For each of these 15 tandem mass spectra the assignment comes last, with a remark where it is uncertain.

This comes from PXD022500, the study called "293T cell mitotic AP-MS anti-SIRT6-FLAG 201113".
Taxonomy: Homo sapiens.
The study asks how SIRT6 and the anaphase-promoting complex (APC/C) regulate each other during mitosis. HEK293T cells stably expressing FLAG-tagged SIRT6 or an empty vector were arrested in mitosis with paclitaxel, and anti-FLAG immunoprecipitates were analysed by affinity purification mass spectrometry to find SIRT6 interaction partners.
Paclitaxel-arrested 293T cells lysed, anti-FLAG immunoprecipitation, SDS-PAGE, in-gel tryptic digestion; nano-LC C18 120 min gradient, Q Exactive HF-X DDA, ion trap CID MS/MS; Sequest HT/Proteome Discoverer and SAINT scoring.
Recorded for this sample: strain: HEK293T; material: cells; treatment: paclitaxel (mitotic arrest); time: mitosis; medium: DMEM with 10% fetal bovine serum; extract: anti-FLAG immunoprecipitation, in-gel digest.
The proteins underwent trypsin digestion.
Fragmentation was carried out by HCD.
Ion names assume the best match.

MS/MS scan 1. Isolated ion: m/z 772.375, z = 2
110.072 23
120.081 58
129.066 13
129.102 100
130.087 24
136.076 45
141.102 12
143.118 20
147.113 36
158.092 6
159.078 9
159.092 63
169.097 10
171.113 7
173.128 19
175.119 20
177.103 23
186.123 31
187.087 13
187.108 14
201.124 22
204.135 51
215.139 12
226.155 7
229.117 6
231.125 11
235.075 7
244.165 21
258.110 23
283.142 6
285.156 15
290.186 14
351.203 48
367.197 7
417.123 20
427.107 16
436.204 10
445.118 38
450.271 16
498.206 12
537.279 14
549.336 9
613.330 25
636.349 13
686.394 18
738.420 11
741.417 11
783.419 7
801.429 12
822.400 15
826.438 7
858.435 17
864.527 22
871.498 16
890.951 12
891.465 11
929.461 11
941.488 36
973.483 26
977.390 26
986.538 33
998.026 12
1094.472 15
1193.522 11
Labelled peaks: 147.113 is y1, 204.135 is y2, 351.203 is y3, 450.271 is y4, 549.336 is y5, 686.394 is y6, 986.538 is y9, 445.118 is b3, 498.206 is b8++, 1094.472 is b9, 129.102 is y1-H2O, 130.087 is y1-NH3, 186.123 is y2-H2O, 187.108 is y2-NH3, 427.107 is b3-H2O, 977.390 is b8-H2O, 417.123 is a3, 201.124 is int. LD-CO, 229.117 is int. LD, 110.072 is imm H, 120.081 is imm F, 159.092 is imm W
Candidate: C[Pyro-carbamidomethyl]DWLDGKHVVFGK
Conf.: 70%

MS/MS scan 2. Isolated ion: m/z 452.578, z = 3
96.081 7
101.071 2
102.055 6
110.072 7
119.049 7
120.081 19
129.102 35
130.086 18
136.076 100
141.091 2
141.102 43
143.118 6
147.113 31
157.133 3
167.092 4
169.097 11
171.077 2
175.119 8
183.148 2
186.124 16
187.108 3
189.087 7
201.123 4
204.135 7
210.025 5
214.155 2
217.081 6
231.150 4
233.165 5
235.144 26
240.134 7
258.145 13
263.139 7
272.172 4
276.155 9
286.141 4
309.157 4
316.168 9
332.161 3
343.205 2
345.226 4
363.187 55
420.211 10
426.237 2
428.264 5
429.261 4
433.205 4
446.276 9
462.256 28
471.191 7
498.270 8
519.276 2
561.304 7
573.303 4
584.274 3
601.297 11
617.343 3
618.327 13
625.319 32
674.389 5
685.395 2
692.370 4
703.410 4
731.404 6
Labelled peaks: 147.113 is y1, 276.155 is y2, 363.187 is y3, 462.256 is y4, 625.319 is y5, 186.124 is b1, 446.276 is b3, 561.304 is b4, 618.327 is b5, 731.404 is b6, 129.102 is y1-H2O, 130.086 is y1-NH3, 258.145 is y2-H2O, 316.168 is b2-NH3, 428.264 is b3-H2O, 601.297 is b5-NH3, 703.410 is a6, 169.097 is int. VS-H2O, 187.108 is int. VS, 189.087 is int. SE-CO, 217.081 is int. SE, 235.144 is int. YV-CO, 263.139 is int. YV, 286.141 is int. LDG, 433.205 is int. FLDG, 102.055 is imm E, 120.081 is imm F, 136.076 is imm Y
Candidate: [Carbamidomethyl]-KFLDGIYVSEK
Conf.: 65%
Other contenders: K[Carbamidomethyl]FLDGIYVSEK (25%)
Localization is not certain.
Protein's organism: Homo sapiens

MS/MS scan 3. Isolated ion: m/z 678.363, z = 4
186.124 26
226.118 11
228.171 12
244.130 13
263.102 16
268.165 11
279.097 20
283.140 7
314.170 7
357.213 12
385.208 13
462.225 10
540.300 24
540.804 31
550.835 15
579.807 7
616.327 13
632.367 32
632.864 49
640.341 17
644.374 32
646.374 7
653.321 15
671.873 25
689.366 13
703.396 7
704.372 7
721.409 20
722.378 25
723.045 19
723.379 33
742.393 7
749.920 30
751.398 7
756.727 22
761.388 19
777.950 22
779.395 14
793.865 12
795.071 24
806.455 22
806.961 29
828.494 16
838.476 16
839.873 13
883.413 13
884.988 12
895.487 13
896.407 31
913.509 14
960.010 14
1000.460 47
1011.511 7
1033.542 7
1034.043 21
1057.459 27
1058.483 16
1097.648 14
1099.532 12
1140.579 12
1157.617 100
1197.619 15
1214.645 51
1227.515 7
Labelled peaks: 703.396 is y5, 1214.645 is y10, 671.873 is y11++, 721.409 is y12++, 749.920 is y13++, 806.455 is y14++, 913.509 is y16++, 228.171 is b2, 357.213 is b3, 722.378 is b6, 1000.460 is b8, 1099.532 is b9, 1197.619 is y10-NH3, 704.372 is b6-H2O, 283.140 is int. PNA, 385.208 is int. DVLG, 806.961 is y14++ M+1
Candidate: VKETTYYDVLGVKPNATQEELK[Carbamidomethyl]K
Conf.: 30%
Other contenders: VKETTYYDVLGVK[Carbamidomethyl]PNATQEELKK (15%); VKETTYYDVLGVKPNATQE[Carbamidomethyl]ELKK (10%); VKETTYYDVLGVKPNATQEE[Carbamidomethyl]LKK (10%)
Localization is not certain.

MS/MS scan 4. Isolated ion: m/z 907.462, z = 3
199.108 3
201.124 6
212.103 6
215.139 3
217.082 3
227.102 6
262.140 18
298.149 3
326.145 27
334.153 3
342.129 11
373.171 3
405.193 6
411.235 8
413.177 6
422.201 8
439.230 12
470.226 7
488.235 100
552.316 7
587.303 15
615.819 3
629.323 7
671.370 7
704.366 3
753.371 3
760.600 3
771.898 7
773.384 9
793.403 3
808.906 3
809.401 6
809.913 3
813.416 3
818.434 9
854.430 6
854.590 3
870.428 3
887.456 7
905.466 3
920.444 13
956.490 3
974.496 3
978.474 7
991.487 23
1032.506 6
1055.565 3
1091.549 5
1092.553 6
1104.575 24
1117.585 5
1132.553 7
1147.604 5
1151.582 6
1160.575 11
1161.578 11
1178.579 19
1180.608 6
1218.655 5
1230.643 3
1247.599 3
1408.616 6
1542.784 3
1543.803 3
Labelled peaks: 262.140 is y2, 488.235 is y4, 587.303 is y5, 773.384 is y6, 920.444 is y7, 991.487 is y8, 1104.575 is y9, 1542.784 is y14, 771.898 is y14++, 201.124 is b2, 671.370 is b6, 818.434 is b7, 905.466 is b8, 1091.549 is b9, 1178.579 is b10, 808.906 is b15++, 974.496 is b18++, 373.171 is y3-H2O, 470.226 is y4-H2O, 887.456 is b8-H2O, 1160.575 is b10-H2O, 629.323 is b11-H2O++, 199.108 is int. PE-CO, 212.103 is int. PGG, 227.102 is int. PE, 326.145 is int. PGGN, 334.153 is int. FW, 342.129 is int. PED, 405.193 is int. AFW, 439.230 is int. PGGNI, 552.316 is int. PGGNII, 1092.553 is b9 M+1, 1161.578 is b10-H2O M+1
Candidate: ISGIK[Carbamidomethyl]DFSWSPGGNIIAFWVPEDK
Conf.: 45%
Other contenders: ISGIKD[Carbamidomethyl]FSWSPGGNIIAFWVPEDK (20%); [Carbamidomethyl]-ISGIKDFSWSPGGNIIAFWVPEDK (5%)
Localization is not certain.

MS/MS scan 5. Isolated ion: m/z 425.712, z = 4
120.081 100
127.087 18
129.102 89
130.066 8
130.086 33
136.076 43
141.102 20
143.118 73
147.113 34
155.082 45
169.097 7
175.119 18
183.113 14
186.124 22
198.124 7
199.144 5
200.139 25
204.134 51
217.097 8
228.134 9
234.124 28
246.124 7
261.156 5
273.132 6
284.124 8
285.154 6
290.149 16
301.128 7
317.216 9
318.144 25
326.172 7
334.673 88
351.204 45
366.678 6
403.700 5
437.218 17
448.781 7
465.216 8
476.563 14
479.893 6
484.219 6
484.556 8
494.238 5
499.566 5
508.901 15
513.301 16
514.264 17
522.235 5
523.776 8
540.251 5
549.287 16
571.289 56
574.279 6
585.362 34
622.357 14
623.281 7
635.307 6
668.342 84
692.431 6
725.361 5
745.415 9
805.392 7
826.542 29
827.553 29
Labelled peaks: 147.113 is y1, 204.134 is y2, 351.204 is y3, 514.264 is y4, 571.289 is y5, 668.342 is y6, 334.673 is y6++, 805.392 is y7, 228.134 is b2, 366.678 is b5++, 499.566 is b11+++, 129.102 is y1-H2O, 130.086 is y1-NH3, 186.124 is y2-H2O, 200.139 is a2, 127.087 is int. PG-CO, 155.082 is int. PG, 301.128 is int. YH, 318.144 is int. PGY, 465.216 is int. PGYF, 522.235 is int. PGYFG, 120.081 is imm F, 136.076 is imm Y
Candidate: INFDK[Glutaryl]YHPGYFGK
Conf.: 80%

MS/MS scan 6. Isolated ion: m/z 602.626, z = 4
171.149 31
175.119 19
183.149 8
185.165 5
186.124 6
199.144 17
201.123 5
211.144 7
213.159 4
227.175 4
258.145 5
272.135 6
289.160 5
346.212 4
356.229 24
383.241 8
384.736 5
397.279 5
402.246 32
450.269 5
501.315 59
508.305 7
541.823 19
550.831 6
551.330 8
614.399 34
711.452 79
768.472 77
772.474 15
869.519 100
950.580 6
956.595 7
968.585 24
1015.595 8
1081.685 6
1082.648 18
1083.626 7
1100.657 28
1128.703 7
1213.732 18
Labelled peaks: 175.119 is y1, 289.160 is y2, 402.246 is y3, 501.315 is y4, 614.399 is y5, 711.452 is y6, 356.229 is y6++, 768.472 is y7, 384.736 is y7++, 869.519 is y8, 968.585 is y9, 1081.685 is y10, 199.144 is b2, 346.212 is b3, 772.474 is b6, 956.595 is b8, 1100.657 is b10, 550.831 is b10++, 1213.732 is b11, 272.135 is y2-NH3, 950.580 is y9-H2O, 1082.648 is b10-H2O, 1083.626 is b10-NH3, 541.823 is b10-H2O++, 171.149 is a2, 183.149 is int. PL-CO, 185.165 is int. LV-CO, 201.123 is int. VT, 211.144 is int. PL, 213.159 is int. LV, 227.175 is int. LL, 258.145 is int. SGL, 397.279 is int. GLLL
Candidate: VVFLK[Carbamidomethyl]QLASGLLLVTGPLVLNR
Conf.: 70%

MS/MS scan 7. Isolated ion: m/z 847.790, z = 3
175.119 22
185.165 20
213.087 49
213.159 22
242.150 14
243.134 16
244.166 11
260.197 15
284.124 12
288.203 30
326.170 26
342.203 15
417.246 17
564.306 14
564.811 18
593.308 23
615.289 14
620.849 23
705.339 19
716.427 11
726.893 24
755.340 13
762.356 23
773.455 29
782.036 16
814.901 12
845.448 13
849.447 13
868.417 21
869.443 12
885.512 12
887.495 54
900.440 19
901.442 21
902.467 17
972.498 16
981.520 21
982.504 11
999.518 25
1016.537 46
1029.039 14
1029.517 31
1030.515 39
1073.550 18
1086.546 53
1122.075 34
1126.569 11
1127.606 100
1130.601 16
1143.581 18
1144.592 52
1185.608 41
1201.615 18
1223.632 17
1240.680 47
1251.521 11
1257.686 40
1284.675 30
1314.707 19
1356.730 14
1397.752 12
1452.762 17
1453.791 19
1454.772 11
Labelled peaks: 175.119 is y1, 288.203 is y2, 417.246 is y3, 716.427 is y6, 773.455 is y7, 887.495 is y8, 1016.537 is y9, 1144.592 is y10, 1257.686 is y11, 1356.730 is y12, 615.289 is b5, 762.356 is b6, 972.498 is b8, 1086.546 is b9, 1185.608 is b10, 593.308 is b10++, 1284.675 is b11, 1397.752 is b12, 999.518 is y9-NH3, 1126.569 is y10-H2O, 342.203 is int. LVE
Candidate: SVYAH[Carbamidomethyl]FPINVVIQENGSLVEIR
Conf.: 55%
Other contenders: [Carbamidomethyl]-SVYAHFPINVVIQENGSLVEIR (15%)
Localization is not certain.

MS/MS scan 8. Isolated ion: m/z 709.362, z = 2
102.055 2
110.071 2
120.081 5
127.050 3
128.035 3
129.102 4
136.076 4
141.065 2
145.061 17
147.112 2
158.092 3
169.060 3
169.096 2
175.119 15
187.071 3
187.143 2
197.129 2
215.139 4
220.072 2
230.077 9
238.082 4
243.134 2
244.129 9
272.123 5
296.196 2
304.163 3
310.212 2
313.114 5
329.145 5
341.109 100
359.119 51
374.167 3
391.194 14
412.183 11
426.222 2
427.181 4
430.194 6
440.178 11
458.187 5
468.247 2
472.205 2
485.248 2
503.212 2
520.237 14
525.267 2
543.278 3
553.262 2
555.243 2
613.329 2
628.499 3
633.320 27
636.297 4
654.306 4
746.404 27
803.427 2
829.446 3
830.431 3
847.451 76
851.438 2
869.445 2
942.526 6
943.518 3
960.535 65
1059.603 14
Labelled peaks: 175.119 is y1, 304.163 is y2, 391.194 is y3, 520.237 is y4, 633.320 is y5, 746.404 is y6, 847.451 is y7, 960.535 is y8, 1059.603 is y9, 187.071 is b2, 359.119 is b3, 458.187 is b4, 158.092 is y1-NH3, 374.167 is y3-NH3, 503.212 is y4-NH3, 829.446 is y7-H2O, 830.431 is y7-NH3, 942.526 is y8-H2O, 169.060 is b2-H2O, 341.109 is b3-H2O, 440.178 is b4-H2O, 553.262 is b5-H2O, 654.306 is b6-H2O, 102.055 is a1, 430.194 is a4, 187.143 is int. LT-CO, 197.129 is int. LT-H2O, 215.139 is int. LT, 230.077 is int. GD[Carbamidomethyl], 243.134 is int. LE, 244.129 is int. D[Carbamidomethyl]V-CO, 272.123 is int. D[Carbamidomethyl]V, 329.145 is int. GD[Carbamidomethyl]V
Candidate: EGD[Carbamidomethyl]VLTLLESER
Conf.: 65%
Other contenders: [Carbamidomethyl]-EGDVLTLLESER (10%)
Localization is not certain.

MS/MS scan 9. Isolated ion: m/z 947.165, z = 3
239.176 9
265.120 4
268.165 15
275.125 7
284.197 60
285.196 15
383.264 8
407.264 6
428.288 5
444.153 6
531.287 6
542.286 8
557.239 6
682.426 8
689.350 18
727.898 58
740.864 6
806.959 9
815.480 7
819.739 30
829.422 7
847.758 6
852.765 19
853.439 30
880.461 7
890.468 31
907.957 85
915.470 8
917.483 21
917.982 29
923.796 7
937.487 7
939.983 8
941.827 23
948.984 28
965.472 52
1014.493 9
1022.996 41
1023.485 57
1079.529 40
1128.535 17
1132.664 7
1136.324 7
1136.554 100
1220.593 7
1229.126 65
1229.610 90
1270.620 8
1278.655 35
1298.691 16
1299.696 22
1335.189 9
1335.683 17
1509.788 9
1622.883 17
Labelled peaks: 531.287 is y5, 1298.691 is y12, 727.898 is y13++, 907.957 is y17++, 965.472 is y18++, 1022.996 is y19++, 1079.529 is y20++, 1136.554 is y21++, 1229.126 is y22++, 1278.655 is y23++, 852.765 is y23+++, 1335.189 is y24++, 284.197 is b3, 383.264 is b4, 682.426 is b6, 1014.493 is y19-NH3++, 1220.593 is y22-NH3++, 1299.696 is y12 M+1, 1335.683 is y24++ M+1
Candidate: AVIVK[Carbamidomethyl]NIDDGTSDRPYSHALVAGIDR
Conf.: 40%

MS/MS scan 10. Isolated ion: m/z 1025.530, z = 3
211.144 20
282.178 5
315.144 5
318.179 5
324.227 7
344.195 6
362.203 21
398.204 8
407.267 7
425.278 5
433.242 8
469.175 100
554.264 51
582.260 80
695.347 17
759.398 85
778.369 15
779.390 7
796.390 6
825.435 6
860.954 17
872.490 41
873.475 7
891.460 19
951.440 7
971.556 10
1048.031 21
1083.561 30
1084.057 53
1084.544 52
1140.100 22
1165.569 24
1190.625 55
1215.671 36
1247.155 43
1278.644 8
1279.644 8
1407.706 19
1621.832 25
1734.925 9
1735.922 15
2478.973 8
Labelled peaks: 362.203 is y3, 433.242 is y4, 759.398 is y7, 872.490 is y8, 971.556 is y9, 1215.671 is y11, 825.435 is y14++, 860.954 is y15++, 1048.031 is y18++, 1083.561 is y19++, 1140.100 is y20++, 1190.625 is y21++, 1247.155 is y22++, 469.175 is b4, 582.260 is b5, 695.347 is b6, 796.390 is b7, 344.195 is y3-H2O, 778.369 is b7-H2O, 891.460 is b8-H2O, 1407.706 is b13-H2O, 554.264 is a5, 211.144 is int. PI, 324.227 is int. PIL, 398.204 is int. PTQA, 425.278 is int. PILT, 1084.057 is y19++ M+1
Candidate: C[Pyro-carbamidomethyl]LDPILTIAC[Carbamidomethyl]TLAYRDPFVLPTQASQK
Conf.: 70%

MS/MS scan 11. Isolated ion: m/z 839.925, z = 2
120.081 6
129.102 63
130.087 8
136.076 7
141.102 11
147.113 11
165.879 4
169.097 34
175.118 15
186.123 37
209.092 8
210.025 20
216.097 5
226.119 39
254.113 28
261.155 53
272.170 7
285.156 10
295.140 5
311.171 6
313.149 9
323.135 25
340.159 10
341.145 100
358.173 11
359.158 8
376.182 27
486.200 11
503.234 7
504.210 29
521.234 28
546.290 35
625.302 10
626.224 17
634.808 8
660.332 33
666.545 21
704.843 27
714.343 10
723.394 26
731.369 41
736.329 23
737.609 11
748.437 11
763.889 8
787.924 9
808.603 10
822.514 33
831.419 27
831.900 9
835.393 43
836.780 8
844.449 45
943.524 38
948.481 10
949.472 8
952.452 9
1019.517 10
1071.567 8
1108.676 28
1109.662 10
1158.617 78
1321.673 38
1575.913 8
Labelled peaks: 147.113 is y1, 261.155 is y2, 376.182 is y3, 546.290 is y5, 660.332 is y6, 731.369 is y7, 844.449 is y8, 943.524 is y9, 1071.567 is y10, 1158.617 is y11, 1321.673 is y12, 358.173 is b3, 521.234 is b4, 736.329 is b6, 835.393 is b7, 948.481 is b8, 1019.517 is b9, 129.102 is y1-H2O, 130.087 is y1-NH3, 359.158 is y3-NH3, 714.343 is y7-NH3, 340.159 is b3-H2O, 341.145 is b3-NH3, 504.210 is b4-NH3, 831.419 is parent-NH3++, 216.097 is int. SQ, 285.156 is int. NGL, 136.076 is imm Y
Candidate: DGK[Carbamidomethyl]YSQVLANGLDNK
Conf.: 40%
Other contenders: [Carbamidomethyl]-DGKYSQVLANGLDNK (15%); D[Carbamidomethyl]GKYSQVLANGLDNK (15%)
Localization is not certain.

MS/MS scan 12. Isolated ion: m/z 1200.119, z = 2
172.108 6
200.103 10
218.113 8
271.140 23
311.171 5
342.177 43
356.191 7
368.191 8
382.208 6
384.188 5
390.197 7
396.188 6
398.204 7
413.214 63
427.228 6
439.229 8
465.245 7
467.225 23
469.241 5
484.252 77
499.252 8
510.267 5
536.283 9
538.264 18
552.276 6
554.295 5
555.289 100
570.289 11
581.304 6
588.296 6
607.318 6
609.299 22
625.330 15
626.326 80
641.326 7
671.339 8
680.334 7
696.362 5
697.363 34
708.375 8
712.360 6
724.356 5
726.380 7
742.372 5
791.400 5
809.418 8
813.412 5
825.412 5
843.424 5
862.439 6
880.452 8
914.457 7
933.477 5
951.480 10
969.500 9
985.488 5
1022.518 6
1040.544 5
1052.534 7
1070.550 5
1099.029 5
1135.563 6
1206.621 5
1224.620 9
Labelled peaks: 342.177 is b5, 413.214 is b6, 484.252 is b7, 555.289 is b8, 626.326 is b9, 697.363 is b10, 200.103 is int. AAG, 271.140 is int. AAAG
Candidate: AAAAGAAAAAAAEGEAPAEMGALLLEK isolated at M+3
Conf.: 60%

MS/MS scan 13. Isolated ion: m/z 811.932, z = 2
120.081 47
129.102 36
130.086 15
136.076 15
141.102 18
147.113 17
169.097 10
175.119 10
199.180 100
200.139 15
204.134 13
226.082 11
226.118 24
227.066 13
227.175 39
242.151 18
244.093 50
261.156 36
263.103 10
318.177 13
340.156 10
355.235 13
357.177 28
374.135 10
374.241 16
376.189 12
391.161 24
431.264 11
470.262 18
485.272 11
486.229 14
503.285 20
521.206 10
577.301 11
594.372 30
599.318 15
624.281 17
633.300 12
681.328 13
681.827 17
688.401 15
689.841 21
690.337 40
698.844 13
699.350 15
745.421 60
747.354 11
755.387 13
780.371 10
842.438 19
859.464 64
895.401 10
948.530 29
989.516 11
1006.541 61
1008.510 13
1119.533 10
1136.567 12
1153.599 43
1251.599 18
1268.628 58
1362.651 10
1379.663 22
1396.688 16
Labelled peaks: 147.113 is y1, 261.156 is y2, 374.241 is y3, 503.285 is y4, 688.401 is y5, 745.421 is y6, 859.464 is y7, 1006.541 is y8, 1153.599 is y9, 577.301 is y9++, 1268.628 is y10, 1396.688 is y11, 698.844 is y11++, 755.387 is y12++, 227.175 is b2, 355.235 is b3, 470.262 is b4, 129.102 is y1-H2O, 130.086 is y1-NH3, 485.272 is y4-H2O, 842.438 is y7-NH3, 989.516 is y8-NH3, 1136.567 is y9-NH3, 1251.599 is y10-NH3, 1379.663 is y11-NH3, 689.841 is y11-H2O++, 690.337 is y11-NH3++, 599.318 is b5-H2O, 199.180 is a2, 242.151 is int. LQ, 244.093 is int. QD, 263.103 is int. DF, 357.177 is int. LQD, 391.161 is int. QDF, 486.229 is int. NGK[Carbamidomethyl]E, 120.081 is imm F, 699.350 is y11++ M+1
Candidate: LLQDFFNGK[Carbamidomethyl]ELNK
Conf.: 75%

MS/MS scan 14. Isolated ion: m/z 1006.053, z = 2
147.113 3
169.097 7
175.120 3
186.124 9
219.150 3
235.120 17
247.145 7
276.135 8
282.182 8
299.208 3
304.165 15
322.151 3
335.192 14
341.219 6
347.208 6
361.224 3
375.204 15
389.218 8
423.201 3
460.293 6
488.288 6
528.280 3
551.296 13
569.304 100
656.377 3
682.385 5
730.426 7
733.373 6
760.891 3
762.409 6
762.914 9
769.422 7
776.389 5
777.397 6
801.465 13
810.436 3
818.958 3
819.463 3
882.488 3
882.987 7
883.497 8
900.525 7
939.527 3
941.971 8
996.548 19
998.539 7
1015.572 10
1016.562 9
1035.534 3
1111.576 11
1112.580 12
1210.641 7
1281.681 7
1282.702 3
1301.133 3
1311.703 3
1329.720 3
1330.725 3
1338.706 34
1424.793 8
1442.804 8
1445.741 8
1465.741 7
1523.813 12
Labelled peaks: 147.113 is y1, 335.192 is y3, 569.304 is y5, 682.385 is y6, 769.422 is y7, 939.527 is y9, 996.548 is y10, 1111.576 is y11, 1210.641 is y12, 1281.681 is y13, 1338.706 is y14, 1523.813 is y15, 762.409 is y15++, 818.958 is y16++, 882.987 is y18++, 247.145 is b2, 304.165 is b3, 375.204 is b4, 488.288 is b5, 730.426 is b7, 801.465 is b8, 900.525 is b9, 1329.720 is b14, 1442.804 is b15, 551.296 is y5-H2O, 810.436 is y16-NH3++, 656.377 is b6-NH3, 883.497 is b9-NH3, 998.539 is b10-NH3, 528.280 is b11-NH3++, 1112.580 is b12-NH3, 1311.703 is b14-H2O, 1424.793 is b15-H2O, 219.150 is a2, 347.208 is a4, 460.293 is a5, 235.120 is int. PH, 276.135 is int. FGA, 299.208 is int. LK[Carbamidomethyl], 322.151 is int. PHS, 389.218 is int. FGAL, 423.201 is int. PHST, 762.914 is y15++ M+1, 819.463 is y16++ M+1, 1330.725 is b14 M+1
Candidate: VFGALK[Carbamidomethyl]GAVDGGLSIPHSTK
Conf.: 90%
Formula: C90H147N25O27; Protein's organism: Homo sapiens; Residues the ladder does not order: V1-F2, G12-L13, P16-H17, S18-T19

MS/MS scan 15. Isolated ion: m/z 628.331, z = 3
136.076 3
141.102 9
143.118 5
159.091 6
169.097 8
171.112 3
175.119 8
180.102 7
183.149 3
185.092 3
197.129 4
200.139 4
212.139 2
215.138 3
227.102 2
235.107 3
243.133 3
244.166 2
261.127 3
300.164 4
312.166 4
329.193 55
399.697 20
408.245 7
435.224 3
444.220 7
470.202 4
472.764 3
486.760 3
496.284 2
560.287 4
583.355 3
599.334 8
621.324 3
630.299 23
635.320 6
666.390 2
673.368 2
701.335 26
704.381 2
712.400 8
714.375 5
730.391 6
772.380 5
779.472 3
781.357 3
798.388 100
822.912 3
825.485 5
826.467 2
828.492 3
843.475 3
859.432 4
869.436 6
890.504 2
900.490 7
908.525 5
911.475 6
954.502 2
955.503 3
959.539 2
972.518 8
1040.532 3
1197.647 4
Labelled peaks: nothing assigned
Candidate: not identified